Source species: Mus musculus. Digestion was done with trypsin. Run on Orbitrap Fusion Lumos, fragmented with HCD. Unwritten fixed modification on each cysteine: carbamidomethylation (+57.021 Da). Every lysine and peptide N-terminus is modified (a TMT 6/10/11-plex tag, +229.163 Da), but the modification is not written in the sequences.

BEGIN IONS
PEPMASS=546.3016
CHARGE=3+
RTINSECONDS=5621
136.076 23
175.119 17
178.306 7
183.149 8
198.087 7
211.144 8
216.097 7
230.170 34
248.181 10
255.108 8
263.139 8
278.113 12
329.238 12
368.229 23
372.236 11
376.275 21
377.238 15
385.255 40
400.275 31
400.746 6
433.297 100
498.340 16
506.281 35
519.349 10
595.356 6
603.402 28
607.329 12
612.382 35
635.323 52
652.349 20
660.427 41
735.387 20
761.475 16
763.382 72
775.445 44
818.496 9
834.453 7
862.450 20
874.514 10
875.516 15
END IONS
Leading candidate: FEEQVYNIPIR
Estimated confidence: 99%
Other contenders: none found
Modifications: only the fixed ones
Molecular formula: C73[13C]4H118N17[15N]O21
Monoisotopic mass: 1635.8823 Da
Error: +0.4 ppm
Bond coverage: 9 of 10
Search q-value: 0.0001
Organism: Mus musculus
Measured neutral mass: 1635.883 Da
Annotation: {"136.076": "immonium Y", "175.119": "y1", "183.149": "internal IP-CO", "211.144": "internal IP", "230.170": "intact tag", "263.139": "internal VY", "278.113": "internal YN", "368.229": "y3-NH3", "377.238": "b1", "385.255": "y3", "498.340": "y4", "506.281": "b2", "595.356": "y5-NH3", "607.329": "a3", "612.382": "y5", "635.323": "b3", "735.387": "a4", "763.382": "b4", "775.445": "y6", "834.453": "a5", "862.450": "b5", "874.514": "y7"}